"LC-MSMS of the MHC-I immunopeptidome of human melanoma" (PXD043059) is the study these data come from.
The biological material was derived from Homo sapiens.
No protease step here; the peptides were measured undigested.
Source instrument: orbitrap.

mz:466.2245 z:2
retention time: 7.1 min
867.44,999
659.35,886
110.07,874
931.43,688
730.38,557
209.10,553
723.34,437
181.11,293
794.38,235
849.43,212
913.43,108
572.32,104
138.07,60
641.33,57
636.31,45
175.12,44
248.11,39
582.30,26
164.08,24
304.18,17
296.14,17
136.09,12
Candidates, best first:
- HASGTGVM(ox)R (prob. 99%)
Modified residues: oxidation on M8 | Molecular formula: C36H62N14O13S | Precursor error: +0.3 ppm | Share of listed intensity explained: 64% | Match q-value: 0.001 | Protein: Protein sel-1 homolog 1 (SEL1L, Q9UBV2) | Location: 529-537 | Taxon: Homo sapiens | Precursor neutral mass: 930.434 Da
Annotated peaks:
imm(H): 110.07
y1: 175.12
a2: 181.11
b2: 209.10
b3: 296.14
y6-CH4SO: 572.32
y6: 636.31
y7-CH4SO: 659.35
y7: 723.34
y8-CH4SO: 730.38
y8: 794.38